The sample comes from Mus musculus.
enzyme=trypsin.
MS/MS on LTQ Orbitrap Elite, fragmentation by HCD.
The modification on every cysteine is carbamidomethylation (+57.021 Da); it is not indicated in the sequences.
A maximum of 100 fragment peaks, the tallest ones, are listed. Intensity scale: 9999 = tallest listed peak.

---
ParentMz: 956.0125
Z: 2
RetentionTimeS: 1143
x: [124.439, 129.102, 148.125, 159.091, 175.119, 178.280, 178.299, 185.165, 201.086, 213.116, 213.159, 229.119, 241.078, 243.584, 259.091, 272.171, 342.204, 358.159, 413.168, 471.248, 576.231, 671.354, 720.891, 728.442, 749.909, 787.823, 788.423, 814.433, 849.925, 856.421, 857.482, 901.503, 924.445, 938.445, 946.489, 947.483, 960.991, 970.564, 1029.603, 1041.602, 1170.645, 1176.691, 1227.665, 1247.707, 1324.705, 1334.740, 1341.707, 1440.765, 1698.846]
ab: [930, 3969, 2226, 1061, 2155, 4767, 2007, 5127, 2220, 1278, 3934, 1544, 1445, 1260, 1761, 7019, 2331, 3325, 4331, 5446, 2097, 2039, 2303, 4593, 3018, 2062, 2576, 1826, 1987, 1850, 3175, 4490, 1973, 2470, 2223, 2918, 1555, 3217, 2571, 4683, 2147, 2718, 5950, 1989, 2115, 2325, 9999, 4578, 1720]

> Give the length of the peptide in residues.
17 residues.

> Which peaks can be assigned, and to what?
{"y1 +R": 175.119, "y2 +P": 272.171, "y6": 728.442, "y7 +E": 857.482, "y8 +L": 970.564, "y9 +A": 1041.602, "y10 +E": 1170.645, "y11 +G": 1227.665, "y12 +N": 1341.707, "y12++": 671.354, "y13 +V": 1440.765, "y13++": 720.891, "y15 +EE": 1698.846, "y15++": 849.925, "b2 +LV": 213.159, "b3 +E": 342.204, "b4 +E": 471.248, "a2": 185.165, "internal-EA": 201.086, "internal-VE": 229.119, "internal-EE": 259.091, "internal-VEE": 358.159}

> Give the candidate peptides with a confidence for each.
LVEEVNGEALESQLKPR
Estimated confidence: almost certain

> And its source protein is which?
Exonuclease 3'-5' domain-containing protein 2 (Exd2, Q8VEG4), residues 329 to 345.

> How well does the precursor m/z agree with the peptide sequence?
theoretical_mz=956.0127; error=-0.2 ppm.

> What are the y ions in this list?
y1, y2, y6, y7, y8, y9, y10, y11, y12, y13 and y15.

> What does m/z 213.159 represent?
m/z 213.159 = b2; the first 2 residues (LV), charge 1+.